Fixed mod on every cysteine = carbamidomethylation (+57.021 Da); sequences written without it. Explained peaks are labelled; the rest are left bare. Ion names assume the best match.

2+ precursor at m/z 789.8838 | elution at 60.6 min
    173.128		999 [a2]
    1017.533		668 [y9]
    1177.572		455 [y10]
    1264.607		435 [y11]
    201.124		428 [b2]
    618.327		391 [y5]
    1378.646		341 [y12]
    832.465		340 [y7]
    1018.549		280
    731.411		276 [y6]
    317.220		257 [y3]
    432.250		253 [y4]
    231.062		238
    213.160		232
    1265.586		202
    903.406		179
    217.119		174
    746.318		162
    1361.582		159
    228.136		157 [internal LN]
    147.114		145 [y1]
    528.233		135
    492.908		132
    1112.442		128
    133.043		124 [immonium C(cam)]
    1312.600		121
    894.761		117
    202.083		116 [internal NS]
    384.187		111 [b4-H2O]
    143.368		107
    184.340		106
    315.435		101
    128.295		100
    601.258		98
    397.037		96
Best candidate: SLNSCGQTLWDGLK
Probability: 0.99
Modified residues: only the fixed ones; Molecular formula: C67H107N19O23S; Calculated monoisotopic mass: 1577.7508 Da; Precursor mass error: +1.4 ppm; Explained intensity: 66%; Backbone bonds with an ion: 10 of 13; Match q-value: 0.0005; Termini: one end was not made by the enzyme

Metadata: Species in the dataset: Lathyrus oleraceus and Aspergillus oryzae RIB40. The sample: material: aqueous extract of colonized pea; time: 7 days; medium: whole yellow pea (solid-state fermentation). enzyme=trypsin. Mass spectrometer used: Orbitrap Exploris 480.